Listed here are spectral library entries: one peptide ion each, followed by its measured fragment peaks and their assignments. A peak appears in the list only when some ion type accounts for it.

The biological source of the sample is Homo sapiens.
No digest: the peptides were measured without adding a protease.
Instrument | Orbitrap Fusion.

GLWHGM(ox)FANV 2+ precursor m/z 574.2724
86.10 5.7 = imm. L/I
87.06 2.0 = imm. N
110.07 5.2 = imm. H
118.09 2.9 = y1
120.08 6.7 = imm. F
143.12 3.6 = a2
159.09 3.9 = imm. W
215.10 4.1 = y2-NH3
232.13 9.2 = y2
450.24 1.4 = y4
466.26 1.9 = a4
494.25 3.2 = b4
528.20 1.3 = internal WHGM(ox)
542.27 1.2 = prec-CH4SO²⁺
551.27 4.4 = b5
565.27 4.8 = prec-H2O²⁺
634.31 2.3 = b6-CH4SO
698.31 9.3 = b6
781.38 2.6 = b7-CH4SO
817.38 8.9 = a7
845.38 11.1 = b7
852.42 7.3 = b8-CH4SO
888.42 6.9 = a8
916.41 31.0 = b8
966.46 1.6 = b9-CH4SO
977.43 1.9 = y8
1002.46 2.9 = a9
1013.43 7.2 = b9-NH3
1030.46 33.5 = b9
1147.54 100.0 = prec
Confidence: 0.99

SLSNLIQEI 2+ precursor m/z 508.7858
84.04 16.5 = imm. E-H2O
86.10 100.0 = imm. L/I
87.06 5.4 = imm. N
101.07 10.6 = imm. Q
102.06 10.7 = imm. E
132.10 51.2 = y1
173.13 40.1 = a2
201.12 23.3 = b2
202.08 15.2 = internal SN
214.16 7.5 = internal IQ-CO
242.15 8.8 = internal IQ
243.13 33.3 = y2-H2O
258.11 10.6 = internal QE
261.15 13.7 = y2
315.17 11.6 = internal LSN
371.19 23.9 = y3-H2O
384.19 8.6 = b4-H2O
389.20 20.3 = y3
402.20 7.0 = b4
487.29 6.7 = a5
497.27 16.5 = b5-H2O
498.26 6.8 = b5-NH3
502.29 8.6 = y4
515.28 36.1 = b5
610.36 15.1 = b6-H2O
611.34 10.9 = b6-NH3
628.37 27.3 = b6
739.40 6.7 = b7-NH3
756.43 13.3 = b7
867.46 8.0 = b8-H2O
885.47 34.8 = b8
Confidence: 0.99